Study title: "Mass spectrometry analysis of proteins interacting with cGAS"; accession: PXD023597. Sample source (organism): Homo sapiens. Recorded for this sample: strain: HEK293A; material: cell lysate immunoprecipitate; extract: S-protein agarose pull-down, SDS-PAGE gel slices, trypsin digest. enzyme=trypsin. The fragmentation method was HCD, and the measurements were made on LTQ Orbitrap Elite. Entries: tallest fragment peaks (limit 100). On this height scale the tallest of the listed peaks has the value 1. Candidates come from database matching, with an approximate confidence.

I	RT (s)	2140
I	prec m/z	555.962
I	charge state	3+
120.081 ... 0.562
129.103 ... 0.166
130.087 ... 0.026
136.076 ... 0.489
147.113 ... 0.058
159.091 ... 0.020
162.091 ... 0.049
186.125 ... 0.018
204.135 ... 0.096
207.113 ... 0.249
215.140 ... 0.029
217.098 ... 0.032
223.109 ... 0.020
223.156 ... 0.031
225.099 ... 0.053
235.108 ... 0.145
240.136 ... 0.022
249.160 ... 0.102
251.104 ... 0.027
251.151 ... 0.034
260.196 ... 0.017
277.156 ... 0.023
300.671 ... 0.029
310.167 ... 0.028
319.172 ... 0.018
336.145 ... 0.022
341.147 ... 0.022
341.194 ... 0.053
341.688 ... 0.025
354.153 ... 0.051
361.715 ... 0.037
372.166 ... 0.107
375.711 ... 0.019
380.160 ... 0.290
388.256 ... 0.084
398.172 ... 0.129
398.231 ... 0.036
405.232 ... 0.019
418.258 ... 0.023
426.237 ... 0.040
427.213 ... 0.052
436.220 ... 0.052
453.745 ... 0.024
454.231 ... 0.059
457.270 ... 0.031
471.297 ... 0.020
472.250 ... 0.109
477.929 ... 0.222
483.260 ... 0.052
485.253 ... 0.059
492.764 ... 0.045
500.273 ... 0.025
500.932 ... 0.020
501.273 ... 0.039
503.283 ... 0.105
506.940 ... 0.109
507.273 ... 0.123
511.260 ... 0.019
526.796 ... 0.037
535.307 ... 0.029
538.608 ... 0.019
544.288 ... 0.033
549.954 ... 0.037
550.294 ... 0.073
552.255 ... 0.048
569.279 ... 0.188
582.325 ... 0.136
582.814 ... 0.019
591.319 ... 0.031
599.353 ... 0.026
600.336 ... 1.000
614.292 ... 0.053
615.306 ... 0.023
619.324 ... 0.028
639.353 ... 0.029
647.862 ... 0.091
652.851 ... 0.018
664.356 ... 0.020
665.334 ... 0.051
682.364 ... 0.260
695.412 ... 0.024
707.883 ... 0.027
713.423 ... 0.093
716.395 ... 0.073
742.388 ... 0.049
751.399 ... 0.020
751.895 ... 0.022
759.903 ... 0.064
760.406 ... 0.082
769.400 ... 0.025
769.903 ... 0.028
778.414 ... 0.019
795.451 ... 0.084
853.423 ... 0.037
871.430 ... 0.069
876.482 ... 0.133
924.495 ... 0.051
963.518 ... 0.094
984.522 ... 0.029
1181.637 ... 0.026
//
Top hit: FSHIEKEILNNHGK, 0.99
Calculated monoisotopic mass: 1664.8635 Da; Matched intensity: 53%; Protein match: Cyclic GMP-AMP synthase (CGAS, Q8N884); Position in protein: 379-392; Protein's organism: Homo sapiens; Neutral mass: 1664.864 Da; Termini: one end was not made by the enzyme; Order not fixed by the main ion series: none
Interpreted peaks: 147.11 is y(1), 204.14 is y(2), 341.19 is y(3), 569.28 is y(5), 682.36 is y(6), 341.69 is y(6)^2, 795.45 is y(7), 398.23 is y(7)^2, 924.50 is y(8), 526.80 is y(9)^2, 1181.64 is y(10), 591.32 is y(10)^2, 647.86 is y(11)^2, 716.40 is y(12)^2, 477.93 is y(12)^3, 759.90 is y(13)^2, 506.94 is y(13)^3, 235.11 is b(2), 372.17 is b(3), 485.25 is b(4), 614.29 is b(5), 742.39 is b(6), 871.43 is b(7), 436.22 is b(7)^2, 984.52 is b(8), 492.76 is b(8)^2, 129.10 is y(1)-H2O, 130.09 is y(1)-NH3, 186.13 is y(2)-H2O, 552.26 is y(5)-NH3, 665.33 is y(6)-NH3, 778.41 is y(7)-NH3, 453.75 is y(8)-H2O^2, 454.23 is y(8)-NH3^2, 582.81 is y(10)-NH3^2, 639.35 is y(11)-NH3^2, 707.88 is y(12)-NH3^2, 751.40 is y(13)-NH3^2, 217.10 is b(2)-H2O, 354.15 is b(3)-H2O, 853.42 is b(7)-H2O, 427.21 is b(7)-H2O^2, 207.11 is a(2), 549.95 is p-H2O^3, 550.29 is p-NH3^3, 223.16 is int HI-CO, 225.10 is int SH, 251.15 is int HI, 500.27 is int IEKE, 120.08 is immonium F, 507.27 is y(13)^3 13C, 751.90 is y(13)-NH3^2 13C, 760.41 is y(13)^2 13C